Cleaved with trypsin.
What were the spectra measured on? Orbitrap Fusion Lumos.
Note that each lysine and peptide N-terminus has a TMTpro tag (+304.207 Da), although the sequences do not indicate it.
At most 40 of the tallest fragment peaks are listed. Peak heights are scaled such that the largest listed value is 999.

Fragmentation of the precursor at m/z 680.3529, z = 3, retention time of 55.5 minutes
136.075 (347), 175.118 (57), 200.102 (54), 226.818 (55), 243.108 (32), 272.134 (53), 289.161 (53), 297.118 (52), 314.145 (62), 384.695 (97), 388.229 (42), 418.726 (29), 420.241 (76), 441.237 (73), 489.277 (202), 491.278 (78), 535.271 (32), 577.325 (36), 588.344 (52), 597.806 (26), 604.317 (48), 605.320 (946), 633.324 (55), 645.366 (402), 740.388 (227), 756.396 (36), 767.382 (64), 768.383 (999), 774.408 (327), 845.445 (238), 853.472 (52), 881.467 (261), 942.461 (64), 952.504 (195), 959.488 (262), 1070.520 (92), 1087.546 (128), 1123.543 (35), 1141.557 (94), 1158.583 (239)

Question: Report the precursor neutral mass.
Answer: A neutral mass of 2038.037 Da follows from (m/z − 1.00728) × 3.

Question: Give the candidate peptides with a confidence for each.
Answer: DANYIAQNAEGVTVNR
Est. probability: 0.99
Not ruled out: nothing close

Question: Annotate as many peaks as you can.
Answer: 768.383 [b4] | 605.320 [b3] | 645.366 [y6] | 136.075 [immonium Y] | 774.408 [y7] | 959.488 [y9] | 881.467 [b5] | 1158.583 [y11] | 845.445 [y8] | 740.388 [a4] | 489.277 [y4] | 952.504 [b6] | 1087.546 [y10] | 1141.557 [y11-NH3] | 1070.520 [y10-NH3] | 491.278 [b2] | 420.241 [b1] | 942.461 [y9-NH3] | 314.145 [internal AQN] | 175.118 [y1] | 200.102 [internal AQ] | 272.134 [y2-NH3] | 289.161 [y2] | 588.344 [y5] | 853.472 [a5] | 388.229 [y3] | 577.325 [a3] | 756.396 [y7-H2O] | 243.108 [internal QN] | 535.271 [y10-H2O++]

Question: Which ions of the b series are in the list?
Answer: b1, b2, b3, b4, b5 and b6.

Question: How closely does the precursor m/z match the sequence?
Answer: Theoretical m/z = 680.3541, thus error = -1.7 ppm.

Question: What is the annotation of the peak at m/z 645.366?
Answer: m/z 645.366 is assigned as y6, that is, the last 6 residues (GVTVNR), charge 1+.